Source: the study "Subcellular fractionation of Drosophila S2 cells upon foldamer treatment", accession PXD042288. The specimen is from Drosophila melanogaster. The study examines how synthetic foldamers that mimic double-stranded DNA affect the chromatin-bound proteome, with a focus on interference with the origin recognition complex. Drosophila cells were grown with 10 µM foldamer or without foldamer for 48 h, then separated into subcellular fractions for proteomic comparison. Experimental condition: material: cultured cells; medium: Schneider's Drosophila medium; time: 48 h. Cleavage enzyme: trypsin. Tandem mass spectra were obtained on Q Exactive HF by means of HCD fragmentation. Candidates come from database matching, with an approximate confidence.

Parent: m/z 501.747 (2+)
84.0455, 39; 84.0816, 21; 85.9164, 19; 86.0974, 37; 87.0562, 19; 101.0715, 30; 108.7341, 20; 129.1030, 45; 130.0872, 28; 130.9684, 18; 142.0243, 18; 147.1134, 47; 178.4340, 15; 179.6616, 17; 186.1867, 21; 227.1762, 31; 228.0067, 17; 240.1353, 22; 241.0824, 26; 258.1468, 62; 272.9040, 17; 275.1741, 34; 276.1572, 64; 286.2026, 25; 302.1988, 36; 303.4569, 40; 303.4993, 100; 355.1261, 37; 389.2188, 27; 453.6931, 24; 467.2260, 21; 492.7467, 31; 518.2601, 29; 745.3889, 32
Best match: QENLENQK
ID confidence: 99%
Theoretical neutral mass: 1001.4778 Da
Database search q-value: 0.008
Neutral mass: 1001.479 Da
Matched peaks: {"147.1134": "y1", "275.1741": "y2", "389.2188": "y3", "518.2601": "y4", "745.3889": "y6", "129.1030": "y1-H2O", "130.0872": "y1-NH3", "258.1468": "y2-NH3", "241.0824": "b2-NH3", "355.1261": "b3-NH3", "467.2260": "b4-H2O", "101.0715": "a1", "492.7467": "precursor-H2O++", "84.0455": "E-H2O immonium", "84.0816": "K-NH3 immonium", "86.0974": "L/I immonium", "87.0562": "N immonium"}